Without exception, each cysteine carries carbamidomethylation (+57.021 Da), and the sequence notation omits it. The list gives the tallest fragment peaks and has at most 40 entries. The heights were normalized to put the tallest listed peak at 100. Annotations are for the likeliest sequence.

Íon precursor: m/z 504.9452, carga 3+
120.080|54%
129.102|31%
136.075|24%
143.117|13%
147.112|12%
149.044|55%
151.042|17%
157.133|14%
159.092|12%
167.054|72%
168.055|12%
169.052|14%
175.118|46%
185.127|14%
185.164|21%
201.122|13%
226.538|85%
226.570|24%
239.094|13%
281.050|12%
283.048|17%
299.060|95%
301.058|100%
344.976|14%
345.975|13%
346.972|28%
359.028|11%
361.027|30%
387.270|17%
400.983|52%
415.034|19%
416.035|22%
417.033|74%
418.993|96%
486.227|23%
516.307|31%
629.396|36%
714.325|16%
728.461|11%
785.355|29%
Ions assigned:
y_1	175.12
y_5	629.40
y_4	516.31
b_8	785.36
b_5	486.23
y_3	387.27
b_7	714.33
y_6	728.46
Suggested sequence: KGDNAPMAVIELVR, secure
Calculated mass: 1511.8130 Da
Precursor error: +0.5 ppm
Backbone bonds with an ion: 7 of 13
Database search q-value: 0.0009

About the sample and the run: The sample: material: tomb wall material. Proteolysis: trypsin. Instrument and fragmentation method: Orbitrap Exploris 480, HCD.